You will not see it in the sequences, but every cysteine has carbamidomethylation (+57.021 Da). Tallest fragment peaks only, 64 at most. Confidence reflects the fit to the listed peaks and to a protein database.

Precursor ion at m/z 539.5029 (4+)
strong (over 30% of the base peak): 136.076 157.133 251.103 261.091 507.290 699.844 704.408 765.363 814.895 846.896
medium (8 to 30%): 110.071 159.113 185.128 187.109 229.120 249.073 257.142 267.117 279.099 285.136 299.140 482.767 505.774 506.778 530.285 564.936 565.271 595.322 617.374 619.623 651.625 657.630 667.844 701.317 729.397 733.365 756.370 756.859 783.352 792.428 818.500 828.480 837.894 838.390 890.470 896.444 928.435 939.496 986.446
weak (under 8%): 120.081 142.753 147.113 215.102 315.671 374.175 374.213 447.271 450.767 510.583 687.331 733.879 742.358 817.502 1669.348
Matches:
  ALDYYMLRNGDTM(ox)EYRK | 99%
Modified residues: oxidation on M13
Chemical formula: C93H143N25O30S2
Calculated monoisotopic mass: 2153.9874 Da
Cleavages seen: 8 of 16
Residues whose order the peaks leave open: A1-L2, L7-T12, E14-R16
Fragment annotation: imm(Y) = 136.076, y1+ = 147.113, a2+ = 157.133, b2+ = 185.128, y12+++ = 510.583, y13+++ = 564.936, y13+++ M+1 = 565.271, y4+ = 595.322, y15+++ = 657.630, y11-CH4SO++ = 667.844, y11++ = 699.844, y12-CH4SO++ = 733.365, y5+ = 742.358, y12-H2O++ = 756.370, y12-NH3++ = 756.859, y12++ = 765.363, y13-CH4SO++ = 814.895, y13-H2O++ = 837.894, y13-NH3++ = 838.390, y13++ = 846.896, y14++ = 928.435

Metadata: Sample: Homo sapiens. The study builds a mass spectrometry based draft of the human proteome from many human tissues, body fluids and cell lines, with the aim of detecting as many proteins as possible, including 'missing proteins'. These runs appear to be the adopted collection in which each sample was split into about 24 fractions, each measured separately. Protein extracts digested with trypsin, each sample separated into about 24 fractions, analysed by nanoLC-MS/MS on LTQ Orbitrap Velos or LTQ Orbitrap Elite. Proteins were subjected to digestion with trypsin. Frag. method: HCD.